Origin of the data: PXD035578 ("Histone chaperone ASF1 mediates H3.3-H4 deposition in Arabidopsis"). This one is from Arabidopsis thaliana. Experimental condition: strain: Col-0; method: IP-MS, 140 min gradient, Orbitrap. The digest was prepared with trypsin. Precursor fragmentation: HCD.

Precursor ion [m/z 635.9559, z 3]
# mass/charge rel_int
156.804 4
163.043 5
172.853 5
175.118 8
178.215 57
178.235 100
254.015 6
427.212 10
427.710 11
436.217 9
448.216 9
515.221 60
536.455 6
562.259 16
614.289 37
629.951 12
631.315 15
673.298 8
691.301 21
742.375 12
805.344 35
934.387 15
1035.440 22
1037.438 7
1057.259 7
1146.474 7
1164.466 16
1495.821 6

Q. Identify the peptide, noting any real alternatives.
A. {"RQDDVKETENENSGER": "almost certain"}

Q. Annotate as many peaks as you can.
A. 175.118 is y1; 448.216 is y4; 562.259 is y5; 691.301 is y6; 805.344 is y7; 934.387 is y8; 1035.440 is y9; 515.221 is b4; 614.289 is b5; 436.217 is b7^2+; 1146.474 is y10-18; 427.212 is b7-18^2+; 629.951 is precursor-18^3+

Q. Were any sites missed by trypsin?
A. The count is 2, after R1 and K6.

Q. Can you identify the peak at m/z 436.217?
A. m/z 436.217 is labelled b7^2+, which refers to the first 7 residues (RQDDVKE), charge 2+.

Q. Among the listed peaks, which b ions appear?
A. b4, b5 and b7.

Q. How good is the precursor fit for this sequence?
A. The deviation from the calculated m/z of 635.9560 is -0.1 ppm.